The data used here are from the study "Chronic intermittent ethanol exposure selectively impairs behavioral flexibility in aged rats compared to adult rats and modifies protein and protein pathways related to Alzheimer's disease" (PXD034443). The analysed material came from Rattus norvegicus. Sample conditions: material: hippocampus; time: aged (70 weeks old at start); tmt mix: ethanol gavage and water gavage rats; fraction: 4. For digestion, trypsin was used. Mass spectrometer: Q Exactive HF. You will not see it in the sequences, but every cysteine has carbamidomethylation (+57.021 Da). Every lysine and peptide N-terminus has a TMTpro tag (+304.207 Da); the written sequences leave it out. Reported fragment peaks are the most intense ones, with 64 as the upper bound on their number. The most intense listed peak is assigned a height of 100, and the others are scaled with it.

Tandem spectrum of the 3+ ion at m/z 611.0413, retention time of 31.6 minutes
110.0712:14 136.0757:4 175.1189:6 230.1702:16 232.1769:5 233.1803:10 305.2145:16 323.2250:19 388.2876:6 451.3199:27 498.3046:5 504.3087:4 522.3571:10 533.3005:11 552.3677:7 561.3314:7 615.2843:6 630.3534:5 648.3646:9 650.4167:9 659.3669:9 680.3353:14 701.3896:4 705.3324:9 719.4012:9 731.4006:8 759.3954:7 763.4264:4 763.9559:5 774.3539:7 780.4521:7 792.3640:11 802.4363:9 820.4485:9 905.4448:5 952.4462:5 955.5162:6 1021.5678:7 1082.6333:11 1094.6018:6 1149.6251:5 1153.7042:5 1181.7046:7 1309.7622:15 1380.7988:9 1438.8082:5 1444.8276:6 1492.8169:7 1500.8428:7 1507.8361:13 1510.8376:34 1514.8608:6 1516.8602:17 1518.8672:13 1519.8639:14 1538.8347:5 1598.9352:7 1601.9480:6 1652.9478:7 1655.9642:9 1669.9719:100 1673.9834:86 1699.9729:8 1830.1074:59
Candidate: KEESVQAK
How sure: fairly confident, 90%
PTMs: only the fixed ones; Molecular formula: C62[13C]21H142N14[15N]6O24; Explained intensity: 15%; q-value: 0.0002; Organism: Rattus norvegicus; Precursor neutral mass: 1830.102 Da; Residues the ladder does not order: none
Fragment ions:
110.0712 14 ?
136.0757 4 ?
175.1189 6 ?
230.1702 16 ?
232.1769 5 ?
233.1803 10 ?
305.2145 16 intact tag
323.2250 19 ?
388.2876 6 ?
451.3199 27 y1
498.3046 5 b3++
504.3087 4 ?
522.3571 10 y2
533.3005 11 ?
552.3677 7 ?
561.3314 7 ?
615.2843 6 ?
630.3534 5 ?
648.3646 9 ?
650.4167 9 y3
659.3669 9 ?
680.3353 14 ?
701.3896 4 ?
705.3324 9 ?
719.4012 9 ?
731.4006 8 ?
759.3954 7 ?
763.4264 4 ?
763.9559 5 ?
774.3539 7 ?
780.4521 7 ?
792.3640 11 ?
802.4363 9 ?
820.4485 9 ?
905.4448 5 ?
952.4462 5 ?
955.5162 6 ?
1021.5678 7 ?
1082.6333 11 b4
1094.6018 6 y7
1149.6251 5 ?
1153.7042 5 a5
1181.7046 7 b5
1309.7622 15 b6
1380.7988 9 b7
1438.8082 5 ?
1444.8276 6 ?
1492.8169 7 ?
1500.8428 7 ?
1507.8361 13 ?
1510.8376 34 ?
1514.8608 6 ?
1516.8602 17 ?
1518.8672 13 ?
1519.8639 14 ?
1538.8347 5 ?
1598.9352 7 ?
1601.9480 6 ?
1652.9478 7 ?
1655.9642 9 ?
1669.9719 100 ?
1673.9834 86 ?
1699.9729 8 ?
1830.1074 59 ?